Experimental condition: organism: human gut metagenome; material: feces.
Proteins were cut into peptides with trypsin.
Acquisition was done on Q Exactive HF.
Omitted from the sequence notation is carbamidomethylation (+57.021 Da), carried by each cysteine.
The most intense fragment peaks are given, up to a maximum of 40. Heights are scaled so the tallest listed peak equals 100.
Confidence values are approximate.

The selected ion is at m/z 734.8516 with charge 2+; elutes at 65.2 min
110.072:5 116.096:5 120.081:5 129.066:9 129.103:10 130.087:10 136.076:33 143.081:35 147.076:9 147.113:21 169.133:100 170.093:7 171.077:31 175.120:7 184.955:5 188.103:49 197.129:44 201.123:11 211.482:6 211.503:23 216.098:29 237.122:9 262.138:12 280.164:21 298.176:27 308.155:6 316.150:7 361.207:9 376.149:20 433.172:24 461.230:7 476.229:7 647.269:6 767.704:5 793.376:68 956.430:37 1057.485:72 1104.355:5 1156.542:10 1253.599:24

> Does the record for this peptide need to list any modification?
No, there is none to report.

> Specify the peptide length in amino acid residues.
Its length is 13 residues.

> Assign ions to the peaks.
147.113 → y1
262.138 → y2
361.207 → y3
476.229 → y4
793.376 → y7
956.430 → y8
1057.485 → y9
1156.542 → y10
1253.599 → y11
216.098 → b2
129.103 → y1-H2O
130.087 → y1-NH3
188.103 → a2
169.133 → internal PV-CO
197.129 → internal PV
201.123 → internal VT
280.164 → internal TPV-H2O
298.176 → internal TPV
376.149 → internal PYD
433.172 → internal GPYD
136.076 → imm(Y)

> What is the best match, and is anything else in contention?
1. NTPVTYGPYDVDK	high